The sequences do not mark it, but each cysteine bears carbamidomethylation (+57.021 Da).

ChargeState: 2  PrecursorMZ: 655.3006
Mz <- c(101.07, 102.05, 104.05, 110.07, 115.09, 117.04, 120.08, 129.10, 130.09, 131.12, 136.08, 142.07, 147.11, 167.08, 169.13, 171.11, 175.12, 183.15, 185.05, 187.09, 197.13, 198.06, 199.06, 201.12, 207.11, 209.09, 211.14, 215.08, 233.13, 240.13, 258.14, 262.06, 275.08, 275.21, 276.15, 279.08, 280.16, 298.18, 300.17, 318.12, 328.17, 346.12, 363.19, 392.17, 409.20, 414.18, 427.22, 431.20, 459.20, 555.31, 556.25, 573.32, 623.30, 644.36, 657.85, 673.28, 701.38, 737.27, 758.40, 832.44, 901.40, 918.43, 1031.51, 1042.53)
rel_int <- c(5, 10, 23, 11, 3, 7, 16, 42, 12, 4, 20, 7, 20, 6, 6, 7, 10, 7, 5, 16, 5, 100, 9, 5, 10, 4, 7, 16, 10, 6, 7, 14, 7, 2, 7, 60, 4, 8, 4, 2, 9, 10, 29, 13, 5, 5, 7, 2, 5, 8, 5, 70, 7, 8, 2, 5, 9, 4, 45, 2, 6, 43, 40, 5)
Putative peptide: MM[+15.9949]LCGGAPLSEK - moderate; else M[+15.9949]MLCGGAPLSEK - very weak
Organism: Mytilus edulis
Precursor neutral mass: 1308.587 Da
Peaks accounted for (top candidate): {"immonium E": 102.05, "immonium M": 104.05, "y1-H2O": 129.10, "y1-NH3": 130.09, "y1": 147.11, "int PL-CO": 183.15, "int LS": 201.12, "int PL": 211.14, "b2-CH4SO": 215.08, "y2-H2O": 258.14, "int CGG": 275.08, "y2": 276.15, "b2": 279.08, "int PLS-H2O": 280.16, "int PLS": 298.18, "b3-CH4SO": 328.17, "int CGGA": 346.12, "y3": 363.19, "b3": 392.17, "int PLSE": 427.22, "y5-H2O": 555.31, "y5": 573.32, "p-CH4SO++": 623.30, "y6": 644.36, "b7-CH4SO": 673.28, "y7": 701.38, "b7": 737.27, "y8": 758.40, "y9-NH3": 901.40, "y9": 918.43, "y10": 1031.51}

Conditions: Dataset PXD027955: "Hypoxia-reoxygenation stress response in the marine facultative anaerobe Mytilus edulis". Species sampled: Mytilus edulis. The sample: material: digestive gland mitochondria; extract: phosphoprotein enrichment; treatment: normoxic control. Peptides were produced with trypsin as the protease. Analysis was carried out on Q Exactive.